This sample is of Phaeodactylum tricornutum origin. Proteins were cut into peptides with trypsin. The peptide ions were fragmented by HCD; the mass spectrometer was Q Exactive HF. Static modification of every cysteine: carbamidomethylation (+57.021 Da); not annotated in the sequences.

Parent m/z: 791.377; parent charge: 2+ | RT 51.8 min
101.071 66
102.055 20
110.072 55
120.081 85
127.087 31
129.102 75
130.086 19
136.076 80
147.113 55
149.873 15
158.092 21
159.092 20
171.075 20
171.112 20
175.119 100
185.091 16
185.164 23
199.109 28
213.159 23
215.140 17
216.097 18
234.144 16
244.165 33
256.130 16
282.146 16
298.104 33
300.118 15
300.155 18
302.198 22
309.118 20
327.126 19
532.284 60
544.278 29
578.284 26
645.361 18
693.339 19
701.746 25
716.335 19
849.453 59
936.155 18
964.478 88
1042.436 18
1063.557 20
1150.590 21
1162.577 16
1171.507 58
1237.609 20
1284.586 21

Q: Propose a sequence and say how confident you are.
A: ESQSSVDGFLAGTAGR
Match probability: 99%

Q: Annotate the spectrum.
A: 175.119 is y1 | 964.478 is y10 | 120.081 is imm(F) | 101.071 is imm(Q) | 532.284 is y6 | 849.453 is y9 | 158.092 is y1-NH3 | 1150.590 is y12 | 102.055 is a1 | 1237.609 is y13 | 1063.557 is y11 | 327.126 is b3-H2O | 645.361 is y7

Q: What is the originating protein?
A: Rieske domain-containing protein (PHATRDRAFT_47829, B7G523), residues 198 to 213.

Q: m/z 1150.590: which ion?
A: You are looking at y12 at m/z 1150.590, which corresponds to the last 12 residues (SVDGFLAGTAGR), charge 1+.